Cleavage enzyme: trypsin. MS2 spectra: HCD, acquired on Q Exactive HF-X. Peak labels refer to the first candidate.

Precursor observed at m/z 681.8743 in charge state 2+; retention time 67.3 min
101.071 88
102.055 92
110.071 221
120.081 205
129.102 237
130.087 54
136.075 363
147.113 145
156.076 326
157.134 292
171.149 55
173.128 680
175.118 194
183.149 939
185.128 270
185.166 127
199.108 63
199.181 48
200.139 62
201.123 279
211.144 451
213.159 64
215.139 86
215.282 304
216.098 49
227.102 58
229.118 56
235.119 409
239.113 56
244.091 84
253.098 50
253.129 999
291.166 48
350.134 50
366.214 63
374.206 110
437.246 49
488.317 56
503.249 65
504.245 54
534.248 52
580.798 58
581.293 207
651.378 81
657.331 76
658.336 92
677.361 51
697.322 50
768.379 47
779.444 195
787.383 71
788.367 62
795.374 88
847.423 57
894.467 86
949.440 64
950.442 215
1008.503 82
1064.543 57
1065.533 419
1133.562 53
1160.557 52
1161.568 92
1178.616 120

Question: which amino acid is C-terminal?
The residue is arginine (R).

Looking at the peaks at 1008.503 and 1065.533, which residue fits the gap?
The step is 57.030; glycine (G) has residue mass 57.021 and matches it.

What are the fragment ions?
175.118 y1 +R, 488.317 y4 +SLI, 651.378 y5 +Y, 779.444 y7 +GA, 894.467 y8 +D, 1008.503 y9 +N, 1065.533 y10 +G, 1178.616 y11 +I, 185.128 b2 +AI, 1161.568 y11-NH3, 580.798 y11-H2O^2+, 581.293 y11-NH3^2+, 157.134 a2, 244.091 int. DGA, 136.075 immonium Y

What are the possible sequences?
1. AIIGNDGAYSLIR, 99%

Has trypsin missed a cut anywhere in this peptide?
No missed cleavages.

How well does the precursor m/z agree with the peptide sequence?
The computed m/z is 681.8724; the error is therefore +2.7 ppm.